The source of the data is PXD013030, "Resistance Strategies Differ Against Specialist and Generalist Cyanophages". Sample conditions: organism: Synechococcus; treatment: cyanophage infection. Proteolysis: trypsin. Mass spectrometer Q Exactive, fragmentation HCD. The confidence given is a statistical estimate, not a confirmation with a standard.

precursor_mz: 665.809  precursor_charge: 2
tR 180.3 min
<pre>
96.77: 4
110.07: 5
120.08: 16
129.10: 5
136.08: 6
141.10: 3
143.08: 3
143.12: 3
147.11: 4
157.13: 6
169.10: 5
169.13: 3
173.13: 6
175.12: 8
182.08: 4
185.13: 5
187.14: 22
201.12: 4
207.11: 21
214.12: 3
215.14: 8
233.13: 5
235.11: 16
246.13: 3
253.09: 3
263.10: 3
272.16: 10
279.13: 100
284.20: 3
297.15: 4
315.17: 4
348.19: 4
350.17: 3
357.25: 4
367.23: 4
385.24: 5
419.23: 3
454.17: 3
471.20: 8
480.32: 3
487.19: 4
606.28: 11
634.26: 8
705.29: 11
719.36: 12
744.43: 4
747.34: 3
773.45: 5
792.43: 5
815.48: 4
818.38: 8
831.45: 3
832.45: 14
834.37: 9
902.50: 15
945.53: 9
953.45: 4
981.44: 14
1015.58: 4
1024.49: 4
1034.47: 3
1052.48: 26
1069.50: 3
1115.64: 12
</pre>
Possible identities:
1. SFIAYHDFAPY	0.99
Molecular formula: C66H83N13O17
Monoisotopic mass: 1329.6030 Da
Share of listed intensity explained: 52%
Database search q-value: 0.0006
Observed mass: 1329.603 Da
Peptide ends: one end was not made by the enzyme
Identified fragments:
182.08,y1
279.13,y2
350.17,y3
235.11,b2
348.19,b3
419.23,b4
834.37,b7
981.44,b8
1052.48,b9
1034.47,b9-H2O
207.11,a2
953.45,a8
1024.49,a9
141.10,internal AP-CO
157.13,internal IA-CO
169.10,internal AP
185.13,internal IA
253.09,internal HD
263.10,internal DF
471.20,internal HDFA
487.19,internal AYHD
110.07,imm H
120.08,imm F
136.08,imm Y